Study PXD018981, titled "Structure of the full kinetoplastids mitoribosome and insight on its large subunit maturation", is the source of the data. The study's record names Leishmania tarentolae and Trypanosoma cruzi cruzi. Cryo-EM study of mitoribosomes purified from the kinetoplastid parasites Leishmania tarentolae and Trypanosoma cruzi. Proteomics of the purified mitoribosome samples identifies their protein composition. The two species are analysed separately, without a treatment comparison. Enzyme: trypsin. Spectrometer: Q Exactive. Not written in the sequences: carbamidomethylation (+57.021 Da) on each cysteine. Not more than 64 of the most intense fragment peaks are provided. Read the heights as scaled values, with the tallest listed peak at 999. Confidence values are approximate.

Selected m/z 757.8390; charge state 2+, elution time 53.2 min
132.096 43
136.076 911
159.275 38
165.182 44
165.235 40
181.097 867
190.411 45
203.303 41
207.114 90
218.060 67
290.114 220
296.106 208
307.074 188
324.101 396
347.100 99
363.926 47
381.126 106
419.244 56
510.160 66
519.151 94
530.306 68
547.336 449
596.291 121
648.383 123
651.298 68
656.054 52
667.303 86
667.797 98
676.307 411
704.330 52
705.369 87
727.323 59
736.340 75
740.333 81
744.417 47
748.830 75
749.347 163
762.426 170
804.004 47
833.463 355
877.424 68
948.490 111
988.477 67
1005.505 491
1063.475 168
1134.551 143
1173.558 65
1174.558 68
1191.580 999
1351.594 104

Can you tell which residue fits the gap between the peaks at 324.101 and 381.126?
Observed difference: 57.025. Matching residue: glycine (G). Residue mass: 57.021.

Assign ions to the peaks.
  547.336 y4
  648.383 y5 +T
  762.426 y6 +N
  833.463 y7 +A
  948.490 y8 +D
  1005.505 y9 +G
  1134.551 y10 +E
  1191.580 y11 +G
  596.291 y11²⁺
  1351.594 y12 +C
  676.307 y12²⁺
  324.101 b2 +YC
  381.126 b3 +G
  510.160 b4 +E
  530.306 y4-NH3
  744.417 y6-H2O
  988.477 y9-NH3
  1173.558 y11-H2O
  1174.558 y11-NH3
  667.303 y12-H2O²⁺
  667.797 y12-NH3²⁺
  296.106 a2
  748.830 precursor-H2O²⁺
  218.060 int(CG)
  347.100 int(CGE)
  136.076 Imm-Y

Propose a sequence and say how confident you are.
YCGEGDANTPFRK, 99%

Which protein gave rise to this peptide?
Uncharacterized protein (ECC02_003325, A0A7J6YAK2, Trypanosoma cruzi), residues 352 to 364; the same sequence is also encoded elsewhere (other genes: 3).

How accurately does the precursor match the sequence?
Theoretical m/z = 757.8383, thus error = +1.0 ppm.

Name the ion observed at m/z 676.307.
m/z 676.307, ion y12²⁺, the last 12 residues (CGEGDANTPFRK), charge 2+.